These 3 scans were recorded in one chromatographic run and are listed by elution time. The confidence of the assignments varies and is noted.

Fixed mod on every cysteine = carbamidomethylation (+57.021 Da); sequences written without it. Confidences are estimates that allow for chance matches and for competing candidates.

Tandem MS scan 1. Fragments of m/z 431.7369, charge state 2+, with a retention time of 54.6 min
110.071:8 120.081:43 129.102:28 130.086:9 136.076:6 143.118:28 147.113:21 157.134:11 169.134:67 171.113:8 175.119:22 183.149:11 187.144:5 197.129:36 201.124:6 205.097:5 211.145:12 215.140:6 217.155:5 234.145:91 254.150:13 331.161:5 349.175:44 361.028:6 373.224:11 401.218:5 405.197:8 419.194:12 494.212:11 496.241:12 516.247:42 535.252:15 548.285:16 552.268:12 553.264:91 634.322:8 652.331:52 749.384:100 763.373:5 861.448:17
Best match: not identified
Precursor neutral mass: 861.459 Da

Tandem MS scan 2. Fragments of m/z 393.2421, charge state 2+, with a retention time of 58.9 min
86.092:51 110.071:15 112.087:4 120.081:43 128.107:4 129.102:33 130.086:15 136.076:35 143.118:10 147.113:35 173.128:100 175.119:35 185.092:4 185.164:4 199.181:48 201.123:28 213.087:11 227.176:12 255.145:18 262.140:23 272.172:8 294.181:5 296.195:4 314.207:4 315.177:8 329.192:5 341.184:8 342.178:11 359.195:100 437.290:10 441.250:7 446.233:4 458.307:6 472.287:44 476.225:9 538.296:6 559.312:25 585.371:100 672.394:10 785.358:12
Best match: LLSLPDK
Confidence: fairly high
Precursor neutral mass: 784.470 Da
Fragment assignments:
- y1-H2O, 129.10
- y1-NH3, 130.09
- y1, 147.11
- a2, 199.18
- b2, 227.18
- y2, 262.14
- b3-H2O, 296.20
- b3, 314.21
- y3-H2O, 341.18
- y3, 359.20
- y5, 559.31
- y6, 672.39

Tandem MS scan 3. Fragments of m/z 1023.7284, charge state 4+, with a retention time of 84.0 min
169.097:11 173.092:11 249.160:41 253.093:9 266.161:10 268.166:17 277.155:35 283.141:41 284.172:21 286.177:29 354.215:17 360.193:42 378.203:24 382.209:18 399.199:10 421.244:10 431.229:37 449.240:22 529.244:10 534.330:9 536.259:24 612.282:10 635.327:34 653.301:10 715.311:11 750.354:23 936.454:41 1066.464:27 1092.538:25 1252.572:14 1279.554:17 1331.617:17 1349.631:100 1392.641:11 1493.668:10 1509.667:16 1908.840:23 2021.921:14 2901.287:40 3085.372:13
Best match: unknown
Precursor neutral mass: 4090.884 Da

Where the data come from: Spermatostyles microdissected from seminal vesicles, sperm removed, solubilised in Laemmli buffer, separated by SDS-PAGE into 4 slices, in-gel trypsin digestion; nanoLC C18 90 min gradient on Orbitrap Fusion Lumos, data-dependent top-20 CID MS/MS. Experimental condition: organism: Cuerna striata; material: spermatostyles (pooled from several males); extract: SDS-PAGE gel slice, in-gel tryptic digest; fraction: gel slice 2. Proteins were proteolysed with trypsin. The experiment used Orbitrap Fusion Lumos as its mass spectrometer.